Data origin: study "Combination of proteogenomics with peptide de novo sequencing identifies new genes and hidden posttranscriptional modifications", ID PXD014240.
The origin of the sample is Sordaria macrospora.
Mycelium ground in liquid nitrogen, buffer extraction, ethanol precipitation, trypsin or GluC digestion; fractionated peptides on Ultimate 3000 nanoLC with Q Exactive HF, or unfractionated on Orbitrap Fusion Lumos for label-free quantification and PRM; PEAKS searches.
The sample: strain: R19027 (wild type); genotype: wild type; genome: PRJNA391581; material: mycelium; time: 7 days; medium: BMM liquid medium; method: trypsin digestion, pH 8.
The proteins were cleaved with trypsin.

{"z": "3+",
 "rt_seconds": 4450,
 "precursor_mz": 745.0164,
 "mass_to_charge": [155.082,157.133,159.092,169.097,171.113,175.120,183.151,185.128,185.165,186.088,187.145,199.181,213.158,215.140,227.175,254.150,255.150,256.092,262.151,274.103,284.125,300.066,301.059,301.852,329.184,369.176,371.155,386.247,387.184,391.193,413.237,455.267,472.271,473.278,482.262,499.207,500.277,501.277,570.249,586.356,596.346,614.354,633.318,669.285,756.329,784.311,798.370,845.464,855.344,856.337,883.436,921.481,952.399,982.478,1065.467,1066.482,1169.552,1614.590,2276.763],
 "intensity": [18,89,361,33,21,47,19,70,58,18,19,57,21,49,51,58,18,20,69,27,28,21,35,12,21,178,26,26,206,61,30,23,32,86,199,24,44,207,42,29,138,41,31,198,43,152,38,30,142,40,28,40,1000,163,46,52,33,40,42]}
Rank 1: ALIDPSGEQAWLPADYDESR, confident, 98%
Mass error: -2.7 ppm | Bond coverage: 11 of 19 | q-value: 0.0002 | Precursor neutral mass: 2232.027 Da | Order not fixed by the main ion series: A1-L2, I3-D4, P5-A10, Y16-D17
Fragment matches:
175.120  y1
262.151  y2
391.193  y3
669.285  y5
784.311  y6
855.344  y7
952.399  y8
1065.467  y9
185.128  b2
413.237  b4
982.478  b10
157.133  a2
169.097  int PA
199.181  int LI-CO
227.175  int LI
256.092  int SGE-H2O
274.103  int SGE
284.125  int PAD
371.155  int PSGE
570.249  int PSGEQA
159.092  imm W